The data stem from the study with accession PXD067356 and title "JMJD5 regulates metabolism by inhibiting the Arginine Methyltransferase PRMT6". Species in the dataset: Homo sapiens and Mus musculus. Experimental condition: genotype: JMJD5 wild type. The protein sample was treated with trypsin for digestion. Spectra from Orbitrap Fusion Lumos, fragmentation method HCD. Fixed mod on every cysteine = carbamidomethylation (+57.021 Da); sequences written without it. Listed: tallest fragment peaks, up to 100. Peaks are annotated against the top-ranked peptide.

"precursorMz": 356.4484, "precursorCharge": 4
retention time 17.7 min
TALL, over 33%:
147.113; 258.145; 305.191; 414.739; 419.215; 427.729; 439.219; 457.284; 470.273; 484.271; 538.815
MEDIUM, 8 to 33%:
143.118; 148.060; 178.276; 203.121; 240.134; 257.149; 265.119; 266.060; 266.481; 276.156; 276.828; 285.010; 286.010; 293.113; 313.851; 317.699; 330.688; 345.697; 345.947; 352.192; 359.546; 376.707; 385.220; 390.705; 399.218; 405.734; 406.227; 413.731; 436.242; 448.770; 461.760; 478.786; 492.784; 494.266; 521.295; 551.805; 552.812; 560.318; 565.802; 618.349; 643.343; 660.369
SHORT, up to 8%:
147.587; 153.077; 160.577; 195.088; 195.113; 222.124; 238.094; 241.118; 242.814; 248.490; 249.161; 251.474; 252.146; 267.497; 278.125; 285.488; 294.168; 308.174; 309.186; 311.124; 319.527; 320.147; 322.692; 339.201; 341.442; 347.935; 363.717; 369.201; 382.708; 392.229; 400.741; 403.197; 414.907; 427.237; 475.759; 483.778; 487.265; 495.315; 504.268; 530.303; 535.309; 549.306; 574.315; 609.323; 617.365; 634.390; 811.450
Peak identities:
  147.113 y1
  153.077 a1
  160.577 b2-NH3(2+)
  252.146 b4-H2O(2+)
  258.145 y2-H2O
  276.156 y2
  308.174 int. HGL
  320.147 b2-NH3
  330.688 b5-NH3(2+)
  339.201 b5(2+)
  352.192 parent-NH3(4+)
  399.218 b6-NH3(2+)
  414.907 y10(3+)
  427.237 b7-H2O(2+)
  427.729 b7-NH3(2+)
  436.242 b7(2+)
  439.219 y3
  483.778 b8-H2O(2+)
  484.271 b8-NH3(2+)
  487.265 y8(2+)
  492.784 b8(2+)
  504.268 b4-NH3
  521.295 b4
  565.802 b9-NH3(2+)
  574.315 b9(2+)
  609.323 y5
  660.369 b5-NH3
Likeliest peptide: (+43.01)-HRLARHGLYEK
Posterior probability: 0.45
Alternatives: n/a
Precursor neutral mass: 1421.764 Da